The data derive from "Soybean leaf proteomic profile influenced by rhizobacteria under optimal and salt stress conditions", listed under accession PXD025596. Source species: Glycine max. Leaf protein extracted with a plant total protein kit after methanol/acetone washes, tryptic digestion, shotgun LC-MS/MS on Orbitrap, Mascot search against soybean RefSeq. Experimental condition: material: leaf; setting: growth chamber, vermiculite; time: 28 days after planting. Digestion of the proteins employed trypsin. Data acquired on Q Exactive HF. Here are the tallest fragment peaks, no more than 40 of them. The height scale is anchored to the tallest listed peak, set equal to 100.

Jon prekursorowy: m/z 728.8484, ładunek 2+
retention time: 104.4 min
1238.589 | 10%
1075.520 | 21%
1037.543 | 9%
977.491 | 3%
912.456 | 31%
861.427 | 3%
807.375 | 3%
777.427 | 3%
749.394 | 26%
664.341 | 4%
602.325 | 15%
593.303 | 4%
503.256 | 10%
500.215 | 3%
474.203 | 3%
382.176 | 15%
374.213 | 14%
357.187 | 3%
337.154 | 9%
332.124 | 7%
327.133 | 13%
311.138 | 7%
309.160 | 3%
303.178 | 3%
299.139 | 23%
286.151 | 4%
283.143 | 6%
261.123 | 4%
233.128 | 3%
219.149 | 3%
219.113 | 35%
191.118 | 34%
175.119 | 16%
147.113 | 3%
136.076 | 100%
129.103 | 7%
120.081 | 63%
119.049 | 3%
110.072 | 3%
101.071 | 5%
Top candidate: AFYYYFVEAQR 99%
Modifications: none
Calculated mass: 1455.6823 Da
Precursor mass error: -0.0 ppm
Matched intensity: 86%
Observed mass: 1455.682 Da
Stretches of unproven order: A1-F2
Peak identities: 101.07 [imm(Q)], 120.08 [imm(F)], 136.08 [imm(Y)], 175.12 [y1], 191.12 [a2], 219.11 [b2], 283.14 [internal FY-CO], 286.15 [y2-NH3], 299.14 [internal YY-CO], 303.18 [y2], 311.14 [internal FY], 327.13 [internal YY], 357.19 [y3-NH3], 374.21 [y3], 382.18 [b3], 474.20 [internal FYY], 503.26 [y4], 602.33 [y5], 749.39 [y6], 912.46 [y7], 1075.52 [y8], 1238.59 [y9]